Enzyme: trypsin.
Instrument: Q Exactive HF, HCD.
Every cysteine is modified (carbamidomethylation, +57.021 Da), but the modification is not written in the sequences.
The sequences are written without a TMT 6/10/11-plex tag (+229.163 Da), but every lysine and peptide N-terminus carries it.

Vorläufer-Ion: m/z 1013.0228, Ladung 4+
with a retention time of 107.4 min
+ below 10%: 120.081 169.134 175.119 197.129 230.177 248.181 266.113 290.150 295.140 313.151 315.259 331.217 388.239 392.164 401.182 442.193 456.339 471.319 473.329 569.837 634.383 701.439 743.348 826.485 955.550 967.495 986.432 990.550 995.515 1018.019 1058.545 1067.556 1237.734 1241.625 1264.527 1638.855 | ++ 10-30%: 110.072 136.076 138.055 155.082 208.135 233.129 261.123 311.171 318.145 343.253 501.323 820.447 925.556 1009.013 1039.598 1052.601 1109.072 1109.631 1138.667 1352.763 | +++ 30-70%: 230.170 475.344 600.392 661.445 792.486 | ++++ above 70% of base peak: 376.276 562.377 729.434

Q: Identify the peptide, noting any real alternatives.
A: TGLVEPVNVVDNGDGTHTVTYTPSQEGPYMVSVK
Est. probability: 99%

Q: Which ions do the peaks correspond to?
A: y(1) at 376.276, y(2) at 475.344, y(3) at 562.377, y(4) at 661.445, y(5) at 792.486, y(6) at 955.550, y(7) at 1052.601, y(8) at 1109.631, y(17)(2+) at 1058.545, b(1) at 331.217, b(2) at 388.239, b(3) at 501.323, b(4) at 600.392, b(5) at 729.434, b(6) at 826.485, b(7) at 925.556, b(8) at 1039.598, b(9) at 1138.667, b(10) at 1237.734, b(11) at 1352.763, b(14) at 1638.855, b(17)(2+) at 967.495, b(18)(2+) at 1018.019, b(19)(2+) at 1067.556, b(18)-18(2+) at 1009.013, b(20)-18(2+) at 1109.072, b(22)-17(2+) at 1241.625, a(3) at 473.329, a(5) at 701.439, GP internal at 155.082, PV-28 internal at 169.134, PV internal at 197.129, PY-28 internal at 233.129, PY internal at 261.123, PSQ-18 internal at 295.140, PVN internal at 311.171, PSQ internal at 313.151, GPY internal at 318.145, PYM internal at 392.164, PSQE internal at 442.193, immonium H at 110.072, immonium Y at 136.076, cleaved tag at 230.170

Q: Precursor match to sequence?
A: Expected m/z 1013.0199; deviation +2.9 ppm.

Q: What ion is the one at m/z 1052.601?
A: That's y(7) at m/z 1052.601, in other words the last 7 residues (PYMVSVK), charge 1+.

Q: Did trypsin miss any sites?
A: None.